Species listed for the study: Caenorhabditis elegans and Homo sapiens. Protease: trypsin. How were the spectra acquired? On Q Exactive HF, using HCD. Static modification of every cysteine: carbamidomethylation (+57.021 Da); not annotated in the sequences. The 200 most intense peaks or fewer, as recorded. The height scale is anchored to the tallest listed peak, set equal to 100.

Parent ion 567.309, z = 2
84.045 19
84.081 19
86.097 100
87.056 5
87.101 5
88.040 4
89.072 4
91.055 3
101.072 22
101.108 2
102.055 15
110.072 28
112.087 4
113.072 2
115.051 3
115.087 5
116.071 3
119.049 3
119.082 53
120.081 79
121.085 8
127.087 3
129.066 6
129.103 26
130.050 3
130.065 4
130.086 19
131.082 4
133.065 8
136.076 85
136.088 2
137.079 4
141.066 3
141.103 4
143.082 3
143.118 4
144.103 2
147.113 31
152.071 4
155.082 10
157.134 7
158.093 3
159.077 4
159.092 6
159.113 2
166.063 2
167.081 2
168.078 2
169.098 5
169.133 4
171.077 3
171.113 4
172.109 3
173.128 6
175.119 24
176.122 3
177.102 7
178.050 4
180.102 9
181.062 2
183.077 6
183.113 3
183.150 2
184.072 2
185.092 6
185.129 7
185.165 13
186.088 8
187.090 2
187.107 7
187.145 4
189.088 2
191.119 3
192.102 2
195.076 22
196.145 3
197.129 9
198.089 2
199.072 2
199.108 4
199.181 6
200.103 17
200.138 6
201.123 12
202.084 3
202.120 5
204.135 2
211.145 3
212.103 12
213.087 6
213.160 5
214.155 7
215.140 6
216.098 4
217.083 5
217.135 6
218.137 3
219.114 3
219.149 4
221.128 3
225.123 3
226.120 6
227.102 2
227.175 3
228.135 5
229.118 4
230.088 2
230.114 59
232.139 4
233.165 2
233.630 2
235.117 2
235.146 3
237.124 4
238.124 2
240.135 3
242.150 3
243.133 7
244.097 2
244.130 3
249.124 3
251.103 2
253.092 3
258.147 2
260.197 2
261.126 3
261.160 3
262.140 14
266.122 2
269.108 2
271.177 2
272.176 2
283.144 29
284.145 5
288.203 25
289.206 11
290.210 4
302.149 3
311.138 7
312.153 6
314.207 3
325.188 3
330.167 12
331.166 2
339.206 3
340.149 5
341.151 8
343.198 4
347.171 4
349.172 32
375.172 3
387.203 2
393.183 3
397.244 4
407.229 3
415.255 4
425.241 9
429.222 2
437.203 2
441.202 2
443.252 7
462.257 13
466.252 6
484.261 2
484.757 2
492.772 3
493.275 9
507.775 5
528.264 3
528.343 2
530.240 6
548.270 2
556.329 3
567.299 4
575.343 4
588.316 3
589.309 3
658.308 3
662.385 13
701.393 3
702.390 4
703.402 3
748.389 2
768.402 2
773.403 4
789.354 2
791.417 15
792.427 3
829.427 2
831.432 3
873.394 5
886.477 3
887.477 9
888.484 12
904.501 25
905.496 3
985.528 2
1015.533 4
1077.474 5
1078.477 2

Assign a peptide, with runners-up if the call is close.
1) TQLESLISDK, 0.99

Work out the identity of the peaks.
84.045 imm(E-H2O); 84.081 imm(K-NH3); 86.097 imm(L/I); 87.101 imm(L/I) M+1; 88.040 imm(D); 101.072 imm(Q); 101.108 imm(K); 102.055 imm(E); 129.103 y1-H2O; 130.086 y1-NH3; 147.113 y1; 202.120 a2; 212.103 b2-H2O; 213.087 b2-NH3; 230.114 b2; 244.130 y2-H2O; 262.140 y2; 314.207 int(SLI); 325.188 b3-H2O; 330.167 int(LES); 331.166 y3-H2O; 343.198 b3; 349.172 y3; 387.203 y7-H2O++; 443.252 int(LESL); 462.257 y4; 507.775 y9-H2O++; 575.343 y5; 773.403 y7-H2O; 791.417 y7; 792.427 y7 M+1; 887.477 y8-NH3; 904.501 y8; 1015.533 y9-NH3
Likely interfering peptide: YFAQIGFSQQHMDK, 3+, precursor 567.27. Ions: 311.138 b2; 393.183 y3; 530.240 y4; 873.394 y7; 1077.474 y9